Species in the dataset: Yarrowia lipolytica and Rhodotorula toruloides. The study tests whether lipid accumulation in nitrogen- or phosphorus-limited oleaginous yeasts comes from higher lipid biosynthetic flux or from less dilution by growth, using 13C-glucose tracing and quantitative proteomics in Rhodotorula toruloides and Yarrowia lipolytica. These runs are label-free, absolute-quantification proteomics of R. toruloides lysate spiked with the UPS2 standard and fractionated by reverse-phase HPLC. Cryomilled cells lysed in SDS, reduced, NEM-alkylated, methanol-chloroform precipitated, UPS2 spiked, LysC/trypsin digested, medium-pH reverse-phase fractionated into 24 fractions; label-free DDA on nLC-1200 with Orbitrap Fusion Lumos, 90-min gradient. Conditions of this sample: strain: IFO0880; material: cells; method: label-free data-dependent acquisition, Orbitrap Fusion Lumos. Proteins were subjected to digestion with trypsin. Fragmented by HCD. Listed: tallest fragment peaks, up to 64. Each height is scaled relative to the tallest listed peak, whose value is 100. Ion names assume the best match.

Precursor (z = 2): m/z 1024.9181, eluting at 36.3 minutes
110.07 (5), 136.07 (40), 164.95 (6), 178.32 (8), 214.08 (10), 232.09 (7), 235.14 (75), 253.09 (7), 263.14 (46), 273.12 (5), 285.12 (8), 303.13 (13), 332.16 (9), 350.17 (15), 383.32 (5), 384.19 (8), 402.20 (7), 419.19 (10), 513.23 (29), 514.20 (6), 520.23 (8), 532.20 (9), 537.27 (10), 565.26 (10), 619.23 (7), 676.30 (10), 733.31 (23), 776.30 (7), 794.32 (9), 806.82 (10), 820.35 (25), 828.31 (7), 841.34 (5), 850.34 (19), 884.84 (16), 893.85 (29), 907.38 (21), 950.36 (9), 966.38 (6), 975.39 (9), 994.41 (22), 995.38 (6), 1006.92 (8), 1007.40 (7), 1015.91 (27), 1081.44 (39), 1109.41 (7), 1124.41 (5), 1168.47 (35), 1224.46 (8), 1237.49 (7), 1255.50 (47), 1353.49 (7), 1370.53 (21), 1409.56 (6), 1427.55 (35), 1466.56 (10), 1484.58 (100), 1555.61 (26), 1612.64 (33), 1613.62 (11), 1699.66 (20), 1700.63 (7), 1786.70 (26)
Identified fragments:
513.23  y4
676.30  y5
733.31  y6
820.35  y7
907.38  y8
994.41  y9
1081.44  y10
1168.47  y11
1255.50  y12
1370.53  y13
1427.55  y14
1484.58  y15
1555.61  y16
1612.64  y17
806.82  y17(2+)
1699.66  y18
850.34  y18(2+)
1786.70  y19
893.85  y19(2+)
975.39  y20(2+)
263.14  b2
350.17  b3
565.26  b6
794.32  b9
1237.49  y12-H2O
1466.56  y15-H2O
884.84  y19-H2O(2+)
966.38  y20-H2O(2+)
332.16  b3-H2O
419.19  b4-H2O
950.36  b20-H2O(2+)
235.14  a2
537.27  a6
1015.91  prec-H2O(2+)
214.08  int. SSG-H2O
232.09  int. SSG
253.09  int. HD
273.12  int. SGAG
303.13  int. SSGA
110.07  imm(H)
136.07  imm(Y)
Candidate: VYSSGAGGDSSSSSSGYHDEL - 99%
Calculated monoisotopic mass: 2047.8243 Da
Intensity explained: 85%
Bond coverage: 17 of 20
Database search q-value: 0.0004
Observed mass: 2047.822 Da